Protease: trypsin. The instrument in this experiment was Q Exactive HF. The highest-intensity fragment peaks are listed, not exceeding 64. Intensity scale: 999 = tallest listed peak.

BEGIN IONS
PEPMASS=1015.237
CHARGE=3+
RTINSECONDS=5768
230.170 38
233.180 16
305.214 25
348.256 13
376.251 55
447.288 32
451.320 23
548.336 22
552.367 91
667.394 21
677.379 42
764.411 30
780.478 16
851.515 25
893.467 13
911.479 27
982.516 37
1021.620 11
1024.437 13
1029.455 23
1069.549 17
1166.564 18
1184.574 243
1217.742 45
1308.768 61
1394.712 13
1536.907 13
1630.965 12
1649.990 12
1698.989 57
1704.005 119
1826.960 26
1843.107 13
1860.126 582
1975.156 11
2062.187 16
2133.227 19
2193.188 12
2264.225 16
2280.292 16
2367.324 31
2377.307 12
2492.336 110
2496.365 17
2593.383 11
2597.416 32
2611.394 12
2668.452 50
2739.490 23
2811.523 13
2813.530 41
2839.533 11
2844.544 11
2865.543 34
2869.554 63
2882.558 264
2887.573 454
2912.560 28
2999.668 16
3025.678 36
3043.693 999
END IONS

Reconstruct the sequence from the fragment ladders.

The precursor sits at m/z 1015.237 with charge 3+, so the neutral mass is 3042.689 Da.

The y-ion series, read from the C-terminus, with a start of 19.018 (water plus a proton):
y1 451.320: +432.302 = K(+304.21)
y2 552.367: +101.047 = T
y3 667.394: +115.027 = D
y4 780.478: +113.084 = L/I
y5 851.515: +71.037 = A
y7 1021.620: +170.105 = possibly A + V, or G + L/I
y9 1217.742: +196.122 = possibly P + V
y11 1536.907: +319.165 = possibly R + Y
y12 1649.990: +113.083 = L/I
y14 1860.126: +210.136 = possibly L/I + P
y15 1975.156: +115.030 = D
y16 2062.187: +87.031 = S
y17 2133.227: +71.040 = A
y18 2280.292: +147.065 = F
y19 2367.324: +87.032 = S
y20 2496.365: +129.041 = E
y21 2597.416: +101.051 = T
y22 2668.452: +71.036 = A
Gap from the last y ion to MH+: 375.24 = A with the terminal +304.21

For the b series, read from the N-terminus and start from a proton (1.007):
b1 376.251: +375.244 = A with the terminal +304.21
b2 447.288: +71.037 = A
b3 548.336: +101.048 = T
b4 677.379: +129.043 = E
b5 764.411: +87.032 = S
b6 911.479: +147.068 = F
b7 982.516: +71.037 = A
b8 1069.549: +87.033 = S
b9 1184.574: +115.025 = D
b11 1394.712: +210.138 = possibly L/I + P
b 1826.960: +432.248 = an unread stretch
b 2193.188: +366.228 = an unread stretch
b 2264.225: +71.037 = A
b 2377.307: +113.082 = L/I
b 2492.336: +115.029 = D
b 2593.383: +101.047 = T
Delta (MH+ - H2O - last b): 432.30 = K(+304.21)

That gives [TMTpro]-AATESFASD{210.138}L{319.165}{196.122}{170.105}ALDTK[TMTpro]; these steps do not settle the rest. Mass does not tell L from I, so L stands for either.

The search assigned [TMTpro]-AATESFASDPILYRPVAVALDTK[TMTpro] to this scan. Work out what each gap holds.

PI accounts for the 210.138 gap (calc. 210.137).
YR accounts for the 319.165 gap (calc. 319.164).
PV accounts for the 196.122 gap (calc. 196.121).
AV accounts for the 170.105 gap (calc. 170.106).
Total: 3042.689 Da calculated, 3042.689 Da from the precursor.

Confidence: almost certain
Peak identities:
305.214 whole tag
348.256 a1
376.251 b1
447.288 b2
451.320 y1
548.336 b3
552.367 y2
667.394 y3
677.379 b4
764.411 b5
780.478 y4
851.515 y5
893.467 b6-H2O
911.479 b6
982.516 b7
1021.620 y7
1069.549 b8
1166.564 b9-H2O
1184.574 b9
1217.742 y9
1394.712 b11
1536.907 y11
1649.990 y12
1826.960 b14
1843.107 y14-NH3
1860.126 y14
1975.156 y15
2062.187 y16
2133.227 y17
2193.188 b18
2264.225 b19
2280.292 y18
2367.324 y19
2377.307 b20
2492.336 b21
2496.365 y20
2593.383 b22
2597.416 y21
2668.452 y22
3043.693 p